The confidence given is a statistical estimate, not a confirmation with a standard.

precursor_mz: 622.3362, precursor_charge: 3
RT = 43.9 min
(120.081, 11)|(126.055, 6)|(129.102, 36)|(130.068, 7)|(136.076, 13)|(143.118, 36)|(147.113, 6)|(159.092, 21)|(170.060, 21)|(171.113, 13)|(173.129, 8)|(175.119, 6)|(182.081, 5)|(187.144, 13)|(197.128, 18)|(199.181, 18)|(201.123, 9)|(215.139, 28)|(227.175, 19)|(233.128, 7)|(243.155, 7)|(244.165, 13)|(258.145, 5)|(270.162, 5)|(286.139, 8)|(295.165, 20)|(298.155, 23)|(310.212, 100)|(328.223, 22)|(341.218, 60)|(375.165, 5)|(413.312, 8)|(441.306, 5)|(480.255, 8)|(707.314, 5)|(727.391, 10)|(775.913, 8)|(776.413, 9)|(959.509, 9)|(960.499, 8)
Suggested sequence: WKPPPWNDVDILKEK (low)
Fragment assignments: 147.113: y1 | 727.391: y12++ | 775.913: y13++ | 129.102: y1-H2O | 258.145: y2-H2O | 130.068: y2-NH3++ | 298.155: b2-NH3 | 295.165: b5-NH3++ | 159.092: Imm-W | 776.413: y13++ 13C

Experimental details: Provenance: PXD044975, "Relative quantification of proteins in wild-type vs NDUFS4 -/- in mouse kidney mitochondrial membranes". Species: Mus musculus. Kidney mitochondrial membranes (20 µg) digested with trypsin in 0.5% deoxycholate for 48 h; deoxycholate removed by ethyl acetate extraction; nano C18 reverse-phase LC, 84 min gradient; Q Exactive Plus, HCD top-10 DDA, label-free. Sample conditions: material: kidney mitochondrial membranes; genotype: wild type; health: healthy; time: age 4-5 weeks. Cleaved with trypsin. Method used for fragmentation: HCD.